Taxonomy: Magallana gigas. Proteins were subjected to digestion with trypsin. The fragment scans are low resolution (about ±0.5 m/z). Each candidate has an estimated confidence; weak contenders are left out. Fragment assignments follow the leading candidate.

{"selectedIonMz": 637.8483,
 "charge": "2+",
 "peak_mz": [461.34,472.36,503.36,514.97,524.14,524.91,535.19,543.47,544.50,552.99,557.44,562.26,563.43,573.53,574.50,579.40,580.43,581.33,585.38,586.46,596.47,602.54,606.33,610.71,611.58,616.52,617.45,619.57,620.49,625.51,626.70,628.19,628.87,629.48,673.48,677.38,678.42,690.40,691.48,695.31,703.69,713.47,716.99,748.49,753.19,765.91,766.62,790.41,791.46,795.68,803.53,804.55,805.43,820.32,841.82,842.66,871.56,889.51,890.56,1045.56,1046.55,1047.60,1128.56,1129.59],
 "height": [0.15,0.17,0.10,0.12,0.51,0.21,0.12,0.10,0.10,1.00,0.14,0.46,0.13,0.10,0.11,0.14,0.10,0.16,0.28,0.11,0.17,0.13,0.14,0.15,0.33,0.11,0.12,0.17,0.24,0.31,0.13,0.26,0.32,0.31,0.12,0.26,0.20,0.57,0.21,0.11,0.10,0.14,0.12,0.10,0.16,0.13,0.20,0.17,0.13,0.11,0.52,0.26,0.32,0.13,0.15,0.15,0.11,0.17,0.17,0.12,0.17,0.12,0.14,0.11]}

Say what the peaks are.
y3 at 461.34, b5 at 472.36, y8^2 at 524.14, y9^2 at 552.99, y4 at 562.26, y4+i at 563.43, b6 at 585.38, b6+i at 586.46, precursor-H2O^2 at 628.87, y5 at 690.40, y5+i at 691.48, b7 at 713.47, y6 at 803.53, y6+i at 804.55, b10 at 1128.56, b10+i at 1129.59

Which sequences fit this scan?
LGGPFLQTWQK (confidence 99%)

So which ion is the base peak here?
That peak, m/z 552.99, is y9^2: the last 9 residues (GPFLQTWQK), charge 2+.